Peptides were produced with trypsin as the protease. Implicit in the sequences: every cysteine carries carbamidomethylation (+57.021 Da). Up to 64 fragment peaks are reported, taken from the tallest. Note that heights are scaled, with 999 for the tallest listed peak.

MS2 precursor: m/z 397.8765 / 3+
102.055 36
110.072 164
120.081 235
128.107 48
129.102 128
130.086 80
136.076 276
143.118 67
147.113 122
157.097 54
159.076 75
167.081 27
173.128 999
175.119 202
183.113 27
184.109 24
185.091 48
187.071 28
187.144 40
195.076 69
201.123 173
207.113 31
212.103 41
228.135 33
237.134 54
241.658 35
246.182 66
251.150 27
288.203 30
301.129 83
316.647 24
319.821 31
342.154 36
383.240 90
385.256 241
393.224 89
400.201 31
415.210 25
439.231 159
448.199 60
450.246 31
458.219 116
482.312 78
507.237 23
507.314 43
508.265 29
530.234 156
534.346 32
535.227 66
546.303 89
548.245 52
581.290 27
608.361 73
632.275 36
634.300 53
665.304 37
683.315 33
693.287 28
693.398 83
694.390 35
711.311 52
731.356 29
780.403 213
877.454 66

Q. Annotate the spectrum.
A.
110.07	Imm-H
120.08	Imm-F
129.10	y1-H2O
130.09	y1-NH3
136.08	Imm-Y
147.11	y1
157.10	internal PS-CO
167.08	internal PS-H2O
173.13	a2
183.11	b2-H2O
184.11	internal NP-CO
185.09	internal PS
201.12	b2
212.10	internal NP
228.14	internal LN
237.13	internal HV
246.18	y2
301.13	internal YH
383.24	y3
400.20	internal YHV
439.23	y7^2
448.20	internal FYH
535.23	internal SFYH
546.30	y4
780.40	y6
877.45	y7

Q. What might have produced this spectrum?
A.
  SLNPSFYHVK (confident)

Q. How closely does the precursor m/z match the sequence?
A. Calculation gives m/z 397.8767, hence an error of -0.6 ppm.

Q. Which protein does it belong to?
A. Serine protease 30 (Prss30, Q9QYZ9), residues 83 to 92.